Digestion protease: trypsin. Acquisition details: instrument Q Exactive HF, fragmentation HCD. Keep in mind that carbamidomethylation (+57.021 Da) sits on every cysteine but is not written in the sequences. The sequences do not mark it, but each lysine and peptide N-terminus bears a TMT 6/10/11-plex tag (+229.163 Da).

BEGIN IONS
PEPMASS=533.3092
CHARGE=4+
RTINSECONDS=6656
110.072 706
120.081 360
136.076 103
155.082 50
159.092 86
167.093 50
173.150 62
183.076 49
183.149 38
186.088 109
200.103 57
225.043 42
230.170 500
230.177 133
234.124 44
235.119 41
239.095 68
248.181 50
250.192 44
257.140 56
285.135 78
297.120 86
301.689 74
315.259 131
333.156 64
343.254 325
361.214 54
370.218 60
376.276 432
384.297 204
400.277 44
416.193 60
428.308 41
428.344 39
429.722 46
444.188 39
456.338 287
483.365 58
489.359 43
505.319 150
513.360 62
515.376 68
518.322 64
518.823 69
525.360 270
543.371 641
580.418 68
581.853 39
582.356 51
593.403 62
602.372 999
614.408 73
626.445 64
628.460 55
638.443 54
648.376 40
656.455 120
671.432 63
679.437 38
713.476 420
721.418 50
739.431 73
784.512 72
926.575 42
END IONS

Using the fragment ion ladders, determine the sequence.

Given a precursor m/z of 533.3092 and a charge of 4+, the neutral mass equals 2129.208 Da.

The y ladder begins at 19.018 (water plus a proton) and is read from the C-terminus:
y1 376.276: +357.258 = K(+229.16)
y2 505.319: +129.043 = E
y3 602.372: +97.053 = P
y4 739.431: +137.059 = H
The last y ion falls 1390.78 short of MH+, which corresponds to a gap of unknown composition

b ions read from the N-terminal end; the starting point is a proton (1.007):
b1 343.254: +342.247 = L/I with the terminal +229.16
b2 456.338: +113.084 = L/I
b3 543.371: +87.033 = S
b4 656.455: +113.084 = L/I
b5 713.476: +57.021 = G
b6 784.512: +71.036 = A

b 784.512 plus y 739.431 differs from the neutral mass plus two protons by 607.28 = a gap of unknown composition

Combined: LLSLGA[607.28 Da]HPEK. These steps give only the mass of each gap. Each L may be isoleucine.

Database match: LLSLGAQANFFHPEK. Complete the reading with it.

QANFF accounts for the 607.28 gap (calc. 607.275).
Its calculated mass is 2129.204 Da, and the precursor gives 2129.208.

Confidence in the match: high
Ion assignments:
mz,ion
110.072,immonium H
120.081,immonium F
186.088,int AN
200.103,int AQ
230.170,cleaved tag
235.119,int HP
257.140,int FH-CO
285.135,int FH
301.689,y3^2+
315.259,a1
333.156,int ANF
343.254,b1
361.214,y4-H2O^2+
370.218,y4^2+
376.276,y1
428.344,a2
456.338,b2
505.319,y2
515.376,a3
525.360,b3-H2O
543.371,b3
602.372,y3
628.460,a4
638.443,b4-H2O
656.455,b4
713.476,b5
721.418,y4-H2O
739.431,y4
784.512,b6